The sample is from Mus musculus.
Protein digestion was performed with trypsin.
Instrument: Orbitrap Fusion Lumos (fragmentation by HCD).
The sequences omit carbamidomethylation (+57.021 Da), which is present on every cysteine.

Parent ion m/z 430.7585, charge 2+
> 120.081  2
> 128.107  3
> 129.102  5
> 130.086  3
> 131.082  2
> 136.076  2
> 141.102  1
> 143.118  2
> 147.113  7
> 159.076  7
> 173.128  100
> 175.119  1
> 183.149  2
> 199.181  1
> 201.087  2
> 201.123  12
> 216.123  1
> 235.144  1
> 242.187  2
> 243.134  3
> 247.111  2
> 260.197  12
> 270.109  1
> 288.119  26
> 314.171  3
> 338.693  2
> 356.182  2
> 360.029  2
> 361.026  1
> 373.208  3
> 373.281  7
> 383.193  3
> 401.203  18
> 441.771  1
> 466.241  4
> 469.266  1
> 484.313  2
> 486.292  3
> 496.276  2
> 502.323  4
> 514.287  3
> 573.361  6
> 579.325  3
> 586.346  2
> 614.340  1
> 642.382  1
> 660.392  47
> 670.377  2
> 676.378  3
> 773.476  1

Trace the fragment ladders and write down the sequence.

In neutral form, the 2+ precursor at m/z 430.7585 has a mass of 859.502 Da.

Take water plus a proton (19.018) as the start and read the y series from the C-terminus:
y1 147.113: +128.095 = K
y2 260.197: +113.084 = L/I
y3 373.281: +113.084 = L/I
y4 502.323: +129.042 = E
y5 573.361: +71.038 = A
y6 660.392: +87.031 = S
y7 773.476: +113.084 = L/I
Last y ion to MH+: 87.03 = S

Peptide: SLSAELLK | calculated mass: 859.501 Da. These steps cannot tell L from I.

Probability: 0.99
Fragment assignments: 173.128 -> a2, 660.392 -> y6, 288.119 -> int. SAE, 401.203 -> int. LSAE, 201.123 -> b2, 260.197 -> y2, 147.113 -> y1, 373.281 -> y3, 159.076 -> int. SA, 573.361 -> y5, 129.102 -> y1-H2O, 502.323 -> y4, 243.134 -> int. EL, 314.171 -> int. AEL, 130.086 -> y1-NH3, 131.082 -> int. SA-CO, 201.087 -> int. AE, 242.187 -> y2-H2O, 484.313 -> y4-H2O, 642.382 -> y6-H2O, 270.109 -> int. SAE-H2O, 773.476 -> y7